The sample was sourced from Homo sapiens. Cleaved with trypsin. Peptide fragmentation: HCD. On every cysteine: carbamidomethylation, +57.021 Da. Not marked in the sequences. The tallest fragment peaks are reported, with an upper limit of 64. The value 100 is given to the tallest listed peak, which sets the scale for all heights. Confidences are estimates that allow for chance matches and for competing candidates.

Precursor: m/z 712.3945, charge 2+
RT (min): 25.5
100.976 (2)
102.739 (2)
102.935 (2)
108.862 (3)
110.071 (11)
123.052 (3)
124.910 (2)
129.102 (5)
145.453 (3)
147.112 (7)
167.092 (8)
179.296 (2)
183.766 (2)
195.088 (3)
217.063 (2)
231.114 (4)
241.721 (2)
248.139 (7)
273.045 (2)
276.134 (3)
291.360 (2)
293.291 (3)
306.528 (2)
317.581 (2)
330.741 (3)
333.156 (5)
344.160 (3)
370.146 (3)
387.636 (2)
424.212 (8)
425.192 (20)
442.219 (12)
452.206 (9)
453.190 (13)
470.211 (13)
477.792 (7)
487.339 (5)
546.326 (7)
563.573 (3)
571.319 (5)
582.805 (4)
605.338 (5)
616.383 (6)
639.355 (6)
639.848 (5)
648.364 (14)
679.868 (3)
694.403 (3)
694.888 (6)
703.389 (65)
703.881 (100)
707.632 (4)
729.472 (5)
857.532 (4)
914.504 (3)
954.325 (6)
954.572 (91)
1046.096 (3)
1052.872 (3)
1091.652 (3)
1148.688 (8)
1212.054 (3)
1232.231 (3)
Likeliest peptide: QFGHPQIEARIK
Confidence: 0.99
Modified residues: none
Elemental formula: C64H102N20O17
Intensity explained: 75%
Measured neutral mass: 1422.774 Da
Order taken from the database: A9-R10
Annotation: 703.881 p-NH3++; 954.572 y8; 703.389 p-H2O++; 648.364 y11++; 470.211 b4; 453.190 b4-NH3; 442.219 a4; 110.071 immonium H; 452.206 b4-H2O; 167.092 GH-CO internal; 477.792 y8++; 546.326 y9++; 248.139 a2; 147.112 y1; 639.355 y11-H2O++; 616.383 y5; 487.339 y4; 729.472 y6; 639.848 y11-NH3++; 129.102 y1-H2O; 333.156 b3; 582.805 b10++; 857.532 y7; 1091.652 y9; 276.134 b2; 195.088 GH internal